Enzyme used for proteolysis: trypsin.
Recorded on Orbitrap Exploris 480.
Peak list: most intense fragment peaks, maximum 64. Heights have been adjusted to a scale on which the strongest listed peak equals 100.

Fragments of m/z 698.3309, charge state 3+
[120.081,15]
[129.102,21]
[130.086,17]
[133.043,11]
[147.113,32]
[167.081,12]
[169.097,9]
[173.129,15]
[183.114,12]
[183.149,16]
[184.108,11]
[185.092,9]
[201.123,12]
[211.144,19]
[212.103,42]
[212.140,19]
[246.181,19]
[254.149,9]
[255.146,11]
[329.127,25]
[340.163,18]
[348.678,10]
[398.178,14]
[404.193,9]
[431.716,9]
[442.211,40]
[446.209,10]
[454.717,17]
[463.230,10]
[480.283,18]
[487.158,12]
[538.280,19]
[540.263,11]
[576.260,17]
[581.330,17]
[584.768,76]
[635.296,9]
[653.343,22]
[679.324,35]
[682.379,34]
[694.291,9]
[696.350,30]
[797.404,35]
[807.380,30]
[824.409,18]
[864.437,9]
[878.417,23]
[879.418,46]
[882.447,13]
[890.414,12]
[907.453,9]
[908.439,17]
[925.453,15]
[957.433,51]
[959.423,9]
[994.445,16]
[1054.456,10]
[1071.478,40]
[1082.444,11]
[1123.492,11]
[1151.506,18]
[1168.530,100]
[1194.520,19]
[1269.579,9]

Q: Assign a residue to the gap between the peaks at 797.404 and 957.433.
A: gap=160.029; residue=cysteine (C) with carbamidomethylation; residue mass=160.031

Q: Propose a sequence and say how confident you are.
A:
1. LPAC(cam)PR(cit)QTPNC(cam)DTTSFVK, probable, 90%

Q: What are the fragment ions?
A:
immonium F: 120.081
y1-H2O: 129.102
y1-NH3: 130.086
immonium C(cam): 133.043
y1: 147.113
int PA: 169.097
a2: 183.149
int PN-CO: 184.108
b2: 211.144
int PN: 212.103
y2: 246.181
int PR(cit): 255.146
int PAC(cam): 329.127
b6-NH3++: 340.163
b6++: 348.678
b7-NH3++: 404.193
b4: 442.211
b8-NH3++: 454.717
b8++: 463.230
y4: 480.283
int PNC(cam)D: 487.158
y10-NH3++: 576.260
y5: 581.330
y10++: 584.768
y11++: 635.296
b6-NH3: 679.324
y6: 682.379
b6: 696.350
y7: 797.404
b7-NH3: 807.380
b7: 824.409
b8-H2O: 907.453
b8: 925.453
y8: 957.433
y9-NH3: 1054.456
y9: 1071.478
y10-NH3: 1151.506
y10: 1168.530
y11: 1269.579